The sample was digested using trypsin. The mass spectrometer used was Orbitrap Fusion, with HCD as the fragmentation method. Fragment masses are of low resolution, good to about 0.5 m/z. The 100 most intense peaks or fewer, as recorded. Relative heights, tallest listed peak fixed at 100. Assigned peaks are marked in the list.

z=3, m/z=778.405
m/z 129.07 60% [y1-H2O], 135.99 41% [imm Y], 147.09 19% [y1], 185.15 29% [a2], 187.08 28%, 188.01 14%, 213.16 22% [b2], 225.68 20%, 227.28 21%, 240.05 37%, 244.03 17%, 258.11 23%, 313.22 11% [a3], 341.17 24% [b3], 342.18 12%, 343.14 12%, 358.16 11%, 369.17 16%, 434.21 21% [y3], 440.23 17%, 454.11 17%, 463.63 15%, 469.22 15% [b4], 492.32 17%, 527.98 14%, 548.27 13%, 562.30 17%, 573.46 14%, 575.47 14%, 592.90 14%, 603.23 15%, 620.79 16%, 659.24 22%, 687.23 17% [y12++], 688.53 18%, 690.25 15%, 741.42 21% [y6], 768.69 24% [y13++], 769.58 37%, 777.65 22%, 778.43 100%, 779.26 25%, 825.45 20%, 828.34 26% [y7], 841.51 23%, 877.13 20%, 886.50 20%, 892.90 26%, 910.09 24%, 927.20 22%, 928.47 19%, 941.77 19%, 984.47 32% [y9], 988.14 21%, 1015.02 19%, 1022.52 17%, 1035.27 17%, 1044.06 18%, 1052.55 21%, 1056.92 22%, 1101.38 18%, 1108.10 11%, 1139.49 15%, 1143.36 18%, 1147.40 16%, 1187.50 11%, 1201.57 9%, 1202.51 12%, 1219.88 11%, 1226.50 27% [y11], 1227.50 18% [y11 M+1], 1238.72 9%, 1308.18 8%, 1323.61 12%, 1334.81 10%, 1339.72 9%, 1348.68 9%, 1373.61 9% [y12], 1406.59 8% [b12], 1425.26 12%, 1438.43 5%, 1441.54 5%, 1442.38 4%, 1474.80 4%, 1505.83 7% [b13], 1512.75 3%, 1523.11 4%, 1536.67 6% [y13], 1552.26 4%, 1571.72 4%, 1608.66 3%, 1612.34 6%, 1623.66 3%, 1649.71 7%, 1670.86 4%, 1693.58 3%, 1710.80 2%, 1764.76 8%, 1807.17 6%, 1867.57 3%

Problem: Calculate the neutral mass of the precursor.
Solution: The expression (m/z − 1.00728) × 3 evaluates to 2332.193 Da.

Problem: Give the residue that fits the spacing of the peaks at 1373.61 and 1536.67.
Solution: The two peaks differ by 163.06; this matches tyrosine (Y), residue mass 163.06.

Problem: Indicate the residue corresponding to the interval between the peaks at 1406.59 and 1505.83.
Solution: They sit 99.24 apart, and that matches valine (V) (residue mass 99.07).

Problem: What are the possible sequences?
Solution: VLQQTLNYFNQGVSHAVTWK - 0.99

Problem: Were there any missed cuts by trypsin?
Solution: None.